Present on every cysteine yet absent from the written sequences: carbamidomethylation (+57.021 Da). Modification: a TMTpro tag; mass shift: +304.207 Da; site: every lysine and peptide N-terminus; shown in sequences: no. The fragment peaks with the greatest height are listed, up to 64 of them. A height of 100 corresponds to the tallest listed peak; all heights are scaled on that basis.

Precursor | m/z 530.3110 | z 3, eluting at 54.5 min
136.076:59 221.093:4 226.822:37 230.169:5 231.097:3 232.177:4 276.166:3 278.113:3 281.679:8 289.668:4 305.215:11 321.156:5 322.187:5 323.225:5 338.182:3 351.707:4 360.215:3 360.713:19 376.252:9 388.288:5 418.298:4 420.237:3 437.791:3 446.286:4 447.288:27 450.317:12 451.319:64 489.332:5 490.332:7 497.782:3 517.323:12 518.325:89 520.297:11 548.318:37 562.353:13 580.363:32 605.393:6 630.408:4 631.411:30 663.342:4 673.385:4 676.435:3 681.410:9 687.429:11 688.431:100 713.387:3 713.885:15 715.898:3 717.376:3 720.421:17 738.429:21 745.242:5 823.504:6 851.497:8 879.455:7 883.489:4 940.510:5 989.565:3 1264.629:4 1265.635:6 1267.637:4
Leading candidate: AAALGYGTEK [99%]
Matched intensity: 67%
Backbone bonds with an ion: 9 of 9
Source protein: Serine protein kinase (prkA, Q6MR70)
Protein positions: 102-111
Neutral mass: 1587.911 Da
Interpreted peaks: 136.076 imm Y, 221.093 int. GY, 231.097 int. TE, 278.113 int. GYG, 281.679 y2-H2O++, 305.215 cleaved tag, 360.713 y4-H2O++, 376.252 b1, 447.288 b2, 451.319 y1, 490.332 a3, 518.325 b3, 562.353 y2-H2O, 580.363 y2, 631.411 b4, 681.410 y3, 688.431 b5, 720.421 y4-H2O, 738.429 y4, 823.504 a6, 851.497 b6, 883.489 y5-H2O, 940.510 y6-H2O

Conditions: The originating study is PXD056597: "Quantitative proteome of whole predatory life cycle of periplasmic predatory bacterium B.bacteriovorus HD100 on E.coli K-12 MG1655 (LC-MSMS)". The biological material was derived from Bdellovibrio bacteriovorus HD100. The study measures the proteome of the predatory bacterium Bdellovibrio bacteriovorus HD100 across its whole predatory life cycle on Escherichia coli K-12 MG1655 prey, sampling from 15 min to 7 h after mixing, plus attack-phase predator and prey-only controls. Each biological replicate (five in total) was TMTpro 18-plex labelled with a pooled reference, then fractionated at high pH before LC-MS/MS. Sample details: strain: HD100 and K-12 MG1655; material: cell pellet; genotype: wild type; medium: Ca/HEPES buffer. The digesting enzyme was trypsin. Acquisition was done on Orbitrap Fusion Lumos.